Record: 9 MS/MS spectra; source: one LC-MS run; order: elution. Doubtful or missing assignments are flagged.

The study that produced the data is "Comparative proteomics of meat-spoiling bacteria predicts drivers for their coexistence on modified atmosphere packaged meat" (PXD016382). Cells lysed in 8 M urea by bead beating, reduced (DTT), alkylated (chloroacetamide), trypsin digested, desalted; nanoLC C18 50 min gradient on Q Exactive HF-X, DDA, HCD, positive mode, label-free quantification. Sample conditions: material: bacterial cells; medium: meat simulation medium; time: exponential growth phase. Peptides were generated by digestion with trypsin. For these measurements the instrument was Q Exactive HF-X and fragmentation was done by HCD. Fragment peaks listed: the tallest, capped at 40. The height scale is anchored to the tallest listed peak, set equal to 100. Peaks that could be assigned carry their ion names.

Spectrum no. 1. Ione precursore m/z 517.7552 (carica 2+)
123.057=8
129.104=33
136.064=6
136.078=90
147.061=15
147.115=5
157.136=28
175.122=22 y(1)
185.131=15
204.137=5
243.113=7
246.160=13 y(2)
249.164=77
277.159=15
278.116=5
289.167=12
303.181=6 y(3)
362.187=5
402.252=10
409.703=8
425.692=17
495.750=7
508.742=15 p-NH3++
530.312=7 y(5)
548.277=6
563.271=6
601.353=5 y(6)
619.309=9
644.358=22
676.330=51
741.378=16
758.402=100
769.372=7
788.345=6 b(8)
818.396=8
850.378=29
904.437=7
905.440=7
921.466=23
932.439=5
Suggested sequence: DDTTALNGAR as its M+1 isotope, 0.70

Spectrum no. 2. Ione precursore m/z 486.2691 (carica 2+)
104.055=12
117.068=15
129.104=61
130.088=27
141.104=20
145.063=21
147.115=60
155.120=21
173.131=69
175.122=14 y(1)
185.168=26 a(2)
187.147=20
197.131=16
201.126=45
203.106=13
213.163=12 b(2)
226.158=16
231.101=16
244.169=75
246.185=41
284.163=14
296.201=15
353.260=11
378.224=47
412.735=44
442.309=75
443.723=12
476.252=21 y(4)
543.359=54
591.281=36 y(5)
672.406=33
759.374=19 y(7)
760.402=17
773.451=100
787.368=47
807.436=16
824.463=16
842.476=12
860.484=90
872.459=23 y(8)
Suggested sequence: VLS[Dehydrated]VDTAER, 0.40

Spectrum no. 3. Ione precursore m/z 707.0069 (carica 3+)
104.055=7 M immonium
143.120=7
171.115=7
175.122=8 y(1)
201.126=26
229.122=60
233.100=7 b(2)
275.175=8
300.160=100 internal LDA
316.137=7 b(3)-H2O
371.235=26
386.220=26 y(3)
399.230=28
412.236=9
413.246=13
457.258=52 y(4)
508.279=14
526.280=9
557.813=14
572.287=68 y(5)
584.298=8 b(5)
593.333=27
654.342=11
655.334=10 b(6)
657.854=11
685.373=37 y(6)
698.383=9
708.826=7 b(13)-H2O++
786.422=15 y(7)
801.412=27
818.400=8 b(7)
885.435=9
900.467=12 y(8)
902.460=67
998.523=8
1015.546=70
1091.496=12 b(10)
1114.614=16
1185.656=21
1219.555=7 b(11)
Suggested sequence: MTTIHAYTGDQNTLDAPNR, 0.99

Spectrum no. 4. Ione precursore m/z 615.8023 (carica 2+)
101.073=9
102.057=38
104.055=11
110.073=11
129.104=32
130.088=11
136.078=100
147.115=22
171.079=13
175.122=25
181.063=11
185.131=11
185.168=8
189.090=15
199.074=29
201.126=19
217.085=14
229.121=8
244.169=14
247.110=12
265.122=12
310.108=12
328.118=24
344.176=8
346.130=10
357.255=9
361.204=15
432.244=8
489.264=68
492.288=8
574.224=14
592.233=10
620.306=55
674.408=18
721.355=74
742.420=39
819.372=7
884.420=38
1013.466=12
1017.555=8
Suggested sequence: unassigned

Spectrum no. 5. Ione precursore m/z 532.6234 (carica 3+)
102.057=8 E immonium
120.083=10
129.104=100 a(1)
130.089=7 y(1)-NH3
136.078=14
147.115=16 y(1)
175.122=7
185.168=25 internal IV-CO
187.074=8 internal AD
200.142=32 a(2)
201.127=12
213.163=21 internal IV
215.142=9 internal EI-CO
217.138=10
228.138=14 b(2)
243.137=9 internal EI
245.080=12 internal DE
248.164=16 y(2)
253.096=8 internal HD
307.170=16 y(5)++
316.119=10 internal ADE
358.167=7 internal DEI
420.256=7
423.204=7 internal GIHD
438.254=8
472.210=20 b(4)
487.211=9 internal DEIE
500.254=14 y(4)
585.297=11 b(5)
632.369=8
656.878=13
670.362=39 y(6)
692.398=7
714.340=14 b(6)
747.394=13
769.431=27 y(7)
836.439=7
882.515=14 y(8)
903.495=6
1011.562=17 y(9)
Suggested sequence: [Carbamidomethyl]-VADEIEIVGIHDTK, 0.75

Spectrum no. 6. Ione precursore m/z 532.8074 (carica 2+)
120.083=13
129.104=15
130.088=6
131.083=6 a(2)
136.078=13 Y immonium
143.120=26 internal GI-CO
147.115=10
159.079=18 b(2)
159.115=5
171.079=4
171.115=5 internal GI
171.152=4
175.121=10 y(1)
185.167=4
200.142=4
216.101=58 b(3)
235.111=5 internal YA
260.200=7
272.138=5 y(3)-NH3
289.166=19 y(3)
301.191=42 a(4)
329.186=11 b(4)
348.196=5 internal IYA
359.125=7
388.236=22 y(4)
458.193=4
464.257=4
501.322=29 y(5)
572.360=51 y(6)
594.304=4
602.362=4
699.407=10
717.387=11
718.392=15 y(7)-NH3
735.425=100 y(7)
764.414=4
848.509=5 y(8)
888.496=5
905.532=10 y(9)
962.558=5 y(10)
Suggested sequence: TGGIYALVGGR as its M+1 isotope, 0.99

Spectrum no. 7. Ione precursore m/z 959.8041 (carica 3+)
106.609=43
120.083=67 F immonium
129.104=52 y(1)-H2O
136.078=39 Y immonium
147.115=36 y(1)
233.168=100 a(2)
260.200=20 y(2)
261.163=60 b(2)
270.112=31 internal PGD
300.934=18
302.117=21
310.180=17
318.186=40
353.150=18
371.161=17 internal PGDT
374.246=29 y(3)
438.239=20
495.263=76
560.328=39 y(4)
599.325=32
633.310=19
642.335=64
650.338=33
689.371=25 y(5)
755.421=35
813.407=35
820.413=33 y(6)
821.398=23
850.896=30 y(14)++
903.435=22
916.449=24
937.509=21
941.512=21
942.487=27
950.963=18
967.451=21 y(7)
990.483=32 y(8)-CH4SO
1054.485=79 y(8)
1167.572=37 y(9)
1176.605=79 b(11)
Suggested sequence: LFTDSLANKGEPGDTYLSM[Oxidation]MEWNIK as its M+1 isotope, 0.80 / LFTDSLANKGEPGDTYLSMM[Oxidation]EWNIK as its M+1 isotope, 0.05

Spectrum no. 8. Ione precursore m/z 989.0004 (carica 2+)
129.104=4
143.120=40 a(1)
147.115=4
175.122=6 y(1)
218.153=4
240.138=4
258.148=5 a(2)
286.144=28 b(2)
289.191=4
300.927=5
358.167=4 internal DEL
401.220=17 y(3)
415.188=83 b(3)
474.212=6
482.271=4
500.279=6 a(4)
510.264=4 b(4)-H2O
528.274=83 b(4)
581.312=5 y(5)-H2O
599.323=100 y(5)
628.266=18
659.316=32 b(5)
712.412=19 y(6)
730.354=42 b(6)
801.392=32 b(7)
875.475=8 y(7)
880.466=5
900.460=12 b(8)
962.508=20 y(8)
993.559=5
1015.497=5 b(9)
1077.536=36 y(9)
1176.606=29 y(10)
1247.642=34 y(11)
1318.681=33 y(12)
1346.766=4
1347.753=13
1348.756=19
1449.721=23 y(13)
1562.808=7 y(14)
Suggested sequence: [Carbamidomethyl]-IDELMAAVDSYIPTPER, 0.75

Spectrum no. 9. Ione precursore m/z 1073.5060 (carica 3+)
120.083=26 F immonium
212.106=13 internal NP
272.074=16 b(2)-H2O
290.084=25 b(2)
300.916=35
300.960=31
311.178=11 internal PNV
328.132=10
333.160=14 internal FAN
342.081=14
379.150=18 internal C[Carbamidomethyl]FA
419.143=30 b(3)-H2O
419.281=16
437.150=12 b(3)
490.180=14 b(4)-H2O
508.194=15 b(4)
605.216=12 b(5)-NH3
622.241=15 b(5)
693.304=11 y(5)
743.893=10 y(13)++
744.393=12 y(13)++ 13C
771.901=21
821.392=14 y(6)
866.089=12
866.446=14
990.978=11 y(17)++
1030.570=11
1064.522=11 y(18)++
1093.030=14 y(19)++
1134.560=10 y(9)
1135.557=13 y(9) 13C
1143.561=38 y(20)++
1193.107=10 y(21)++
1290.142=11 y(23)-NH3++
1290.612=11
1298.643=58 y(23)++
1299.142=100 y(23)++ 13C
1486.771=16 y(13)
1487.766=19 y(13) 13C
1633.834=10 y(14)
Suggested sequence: EC[Carbamidomethyl]FANPNVTGFMTDFPALAAEIKEEMER as its M+1 isotope, 0.60 / EC[Carbamidomethyl]FANPN[Deamidated]VTGFMTDFPALAAEIKEEMER, 0.20 / EC[Carbamidomethyl]FAN[Deamidated]PNVTGFMTDFPALAAEIKEEMER, 0.05